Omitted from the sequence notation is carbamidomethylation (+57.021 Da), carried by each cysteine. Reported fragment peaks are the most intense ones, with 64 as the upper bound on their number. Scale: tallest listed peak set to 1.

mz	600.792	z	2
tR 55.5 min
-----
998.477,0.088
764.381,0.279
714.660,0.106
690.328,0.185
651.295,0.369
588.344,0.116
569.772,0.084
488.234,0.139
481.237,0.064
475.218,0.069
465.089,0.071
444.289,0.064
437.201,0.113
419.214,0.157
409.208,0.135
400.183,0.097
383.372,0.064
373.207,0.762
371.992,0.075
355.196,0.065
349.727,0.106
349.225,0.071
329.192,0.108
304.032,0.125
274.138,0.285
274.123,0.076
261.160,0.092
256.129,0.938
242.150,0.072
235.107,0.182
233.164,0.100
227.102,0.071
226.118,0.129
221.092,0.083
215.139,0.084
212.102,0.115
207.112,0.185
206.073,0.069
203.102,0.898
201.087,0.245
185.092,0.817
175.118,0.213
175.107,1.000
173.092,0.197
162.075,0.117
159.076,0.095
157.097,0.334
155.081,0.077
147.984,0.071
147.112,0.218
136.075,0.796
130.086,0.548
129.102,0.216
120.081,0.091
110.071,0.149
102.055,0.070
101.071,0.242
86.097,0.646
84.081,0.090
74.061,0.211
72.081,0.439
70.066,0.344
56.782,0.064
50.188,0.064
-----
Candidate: TTAYLYDPEK
Posterior probability: 0.99
Modified residues: none
Elemental formula: C55H81N11O19
Calculated mass: 1199.5710 Da
Matched intensity: 68%
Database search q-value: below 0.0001
Protein: Aminopeptidase 2 (CNAG_04009, J9VLP9)
Residues: 429-438
Neutral mass: 1199.569 Da
Order taken from the database: P8-E9
Identified fragments:
175.107 → a2
256.129 → b3-18
203.102 → b2
185.092 → b2-18
136.075 → imm(Y)
373.207 → y3
86.097 → imm(L/I)
130.086 → y1-17
651.295 → y5
70.066 → imm(P)
274.138 → b3
764.381 → y6
147.112 → y1
129.102 → y1-18
74.061 → a1
173.092 → int(TA)
207.112 → int(AY-28)
235.107 → int(AY)
488.234 → y4
409.208 → a4
437.201 → b4
84.081 → imm(K-17)
998.477 → y8
155.081 → int(TA-18)
227.102 → int(PE)
102.055 → imm(E)
355.196 → y3-18

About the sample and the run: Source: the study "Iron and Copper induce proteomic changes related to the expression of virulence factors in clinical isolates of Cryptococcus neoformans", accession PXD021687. The sample was obtained from Cryptococcus neoformans VNI. Conditions of this sample: strain: clinical isolate 2807 (VNI); material: cytoplasmic protein extract of yeast cells; medium: minimal medium. The protease here was trypsin. Analysis was carried out on Q Exactive HF.